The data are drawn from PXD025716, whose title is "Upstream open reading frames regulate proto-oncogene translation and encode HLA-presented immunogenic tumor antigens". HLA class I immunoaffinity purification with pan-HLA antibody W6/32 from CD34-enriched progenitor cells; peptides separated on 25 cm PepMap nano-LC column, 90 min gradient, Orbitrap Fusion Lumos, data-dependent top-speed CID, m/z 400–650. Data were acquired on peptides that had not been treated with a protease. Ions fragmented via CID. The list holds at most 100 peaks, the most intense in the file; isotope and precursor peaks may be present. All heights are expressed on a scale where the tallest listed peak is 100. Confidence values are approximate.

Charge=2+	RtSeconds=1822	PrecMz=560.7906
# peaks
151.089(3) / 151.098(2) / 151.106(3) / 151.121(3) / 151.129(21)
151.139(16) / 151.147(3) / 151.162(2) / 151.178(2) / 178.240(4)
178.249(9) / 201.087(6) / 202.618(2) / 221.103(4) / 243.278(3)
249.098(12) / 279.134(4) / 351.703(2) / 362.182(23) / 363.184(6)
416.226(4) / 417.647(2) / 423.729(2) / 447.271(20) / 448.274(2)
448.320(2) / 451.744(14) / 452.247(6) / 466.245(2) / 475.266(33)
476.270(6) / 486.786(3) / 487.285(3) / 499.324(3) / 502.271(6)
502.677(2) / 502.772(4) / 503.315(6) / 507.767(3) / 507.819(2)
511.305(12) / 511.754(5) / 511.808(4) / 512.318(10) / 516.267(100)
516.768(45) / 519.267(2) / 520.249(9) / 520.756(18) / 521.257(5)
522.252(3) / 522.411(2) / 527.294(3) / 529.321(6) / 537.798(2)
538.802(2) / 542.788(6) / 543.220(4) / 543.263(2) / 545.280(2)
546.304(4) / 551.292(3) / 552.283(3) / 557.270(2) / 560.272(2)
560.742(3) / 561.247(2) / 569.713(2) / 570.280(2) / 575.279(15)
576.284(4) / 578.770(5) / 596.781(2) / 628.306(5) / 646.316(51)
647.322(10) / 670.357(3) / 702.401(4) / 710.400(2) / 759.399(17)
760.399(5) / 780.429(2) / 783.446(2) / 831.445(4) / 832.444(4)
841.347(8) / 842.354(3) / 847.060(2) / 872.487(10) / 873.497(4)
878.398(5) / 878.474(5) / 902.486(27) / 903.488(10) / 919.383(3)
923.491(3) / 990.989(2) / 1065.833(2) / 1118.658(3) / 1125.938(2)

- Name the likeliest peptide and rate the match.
  1) [Gln->pyro-Glu]-QHLIAREAEA: near certain

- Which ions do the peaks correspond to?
  y5 = 575.279, y6 +A = 646.316, y7 +I = 759.399, y8 +L = 872.487, b2 +[Gln->pyro-Glu]-QH = 249.098, b3 +L = 362.182, b4 +I = 475.266, b5 +A = 546.304, b6 +R = 702.401, b6(2+) = 351.703, b7 +E = 831.445, b7(2+) = 416.226, b8 +A = 902.486, b8(2+) = 451.744, b9(2+) +E = 516.267, y2-H2O = 201.087, y5-H2O = 557.270, y5-H2O(2+) = 279.134, y6-H2O = 628.306, a2 = 221.103, a4 = 447.271, precursor-NH3(2+) = 552.283, b3+i = 363.184, a4+i = 448.274, b8(2+)+i = 452.247, b4+i = 476.270, b9(2+)+i = 516.768, y5+i = 576.284, y6+i = 647.322, y7+i = 760.399, b7+i = 832.444, y8+i = 873.497, b8+i = 903.488